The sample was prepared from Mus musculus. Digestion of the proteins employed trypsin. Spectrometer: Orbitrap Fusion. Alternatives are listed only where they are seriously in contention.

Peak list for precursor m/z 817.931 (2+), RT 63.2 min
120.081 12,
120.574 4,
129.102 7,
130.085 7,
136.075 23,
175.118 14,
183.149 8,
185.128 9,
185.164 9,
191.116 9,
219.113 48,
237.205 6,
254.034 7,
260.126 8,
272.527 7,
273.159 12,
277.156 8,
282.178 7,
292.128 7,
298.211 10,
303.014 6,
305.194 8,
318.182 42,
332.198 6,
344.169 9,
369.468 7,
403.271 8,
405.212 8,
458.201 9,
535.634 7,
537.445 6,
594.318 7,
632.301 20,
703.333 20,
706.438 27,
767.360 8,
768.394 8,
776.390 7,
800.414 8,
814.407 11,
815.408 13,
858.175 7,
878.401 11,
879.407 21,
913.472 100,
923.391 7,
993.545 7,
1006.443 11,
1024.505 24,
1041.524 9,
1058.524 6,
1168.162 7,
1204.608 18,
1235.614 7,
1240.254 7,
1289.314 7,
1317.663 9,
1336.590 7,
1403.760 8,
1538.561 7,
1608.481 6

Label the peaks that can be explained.
y(6) 632.30; y(7) 703.33; y(9) 913.47; y(10) 1041.52; y(11) 1204.61; y(12) 1317.66; b(2) 219.11; b(3) 318.18; b(5) 594.32; y(1)-H2O 129.10; y(1)-NH3 130.09; y(10)-NH3 1024.51; a(2) 191.12; internal LA 185.13; internal LY 277.16; internal YQ 292.13; internal LYQ 405.21; imm(F) 120.08; imm(Y) 136.08

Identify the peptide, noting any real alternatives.
FAVLYQPLAGNDQAK
Confidence in the match: near certain

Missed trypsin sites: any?
Zero missed sites.